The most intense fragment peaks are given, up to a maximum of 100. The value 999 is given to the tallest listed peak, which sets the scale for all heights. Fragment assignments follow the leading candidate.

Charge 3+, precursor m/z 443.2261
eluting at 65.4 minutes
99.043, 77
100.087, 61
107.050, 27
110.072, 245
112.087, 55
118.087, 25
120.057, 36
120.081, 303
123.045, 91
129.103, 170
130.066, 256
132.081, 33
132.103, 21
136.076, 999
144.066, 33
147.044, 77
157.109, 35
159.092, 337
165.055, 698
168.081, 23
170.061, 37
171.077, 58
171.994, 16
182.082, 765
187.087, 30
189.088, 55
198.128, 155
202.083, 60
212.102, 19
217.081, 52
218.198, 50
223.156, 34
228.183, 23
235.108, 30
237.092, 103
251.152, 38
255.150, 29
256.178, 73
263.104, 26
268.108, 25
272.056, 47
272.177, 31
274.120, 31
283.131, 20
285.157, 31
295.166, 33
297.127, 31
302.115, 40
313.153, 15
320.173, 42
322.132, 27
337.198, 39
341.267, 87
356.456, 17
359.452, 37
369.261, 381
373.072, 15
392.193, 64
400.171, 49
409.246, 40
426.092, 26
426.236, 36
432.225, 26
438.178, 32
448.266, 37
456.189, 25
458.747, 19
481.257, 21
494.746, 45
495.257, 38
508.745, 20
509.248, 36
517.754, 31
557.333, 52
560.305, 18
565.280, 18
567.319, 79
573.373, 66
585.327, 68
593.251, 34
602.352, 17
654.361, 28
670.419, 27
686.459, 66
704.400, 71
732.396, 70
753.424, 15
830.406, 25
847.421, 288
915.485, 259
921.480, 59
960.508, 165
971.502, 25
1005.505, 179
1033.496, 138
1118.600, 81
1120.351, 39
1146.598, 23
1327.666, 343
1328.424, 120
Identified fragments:
182.082  y_1
295.166  y_2
320.173  b_2
448.266  b_3
585.327  b_4
732.396  b_5
847.421  b_6
1033.496  b_7
1146.598  b_8
567.319  b_4-H2O
508.745  b_7-NH3(2+)
565.280  b_8-NH3(2+)
557.333  a_4
704.400  a_5
1005.505  a_7
1118.600  a_8
1327.666  precursor
110.072  Imm-H
112.087  Imm-R-NH3
120.081  Imm-F
136.076  Imm-Y
159.092  Imm-W
Interpretation: RYKHFDWLY
Certainty: very high, 99%
Mods: none | Elemental formula: C66H86N16O14 | Cleavages seen: 7 of 8 | Observed mass: 1326.656 Da | Residues whose order the peaks leave open: R1-Y2

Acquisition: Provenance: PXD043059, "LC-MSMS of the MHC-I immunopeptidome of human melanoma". The specimen is from Homo sapiens. Sample conditions: extract: MHC class I immunoprecipitated peptides. The samples were not digested with a protease. Measured on orbitrap.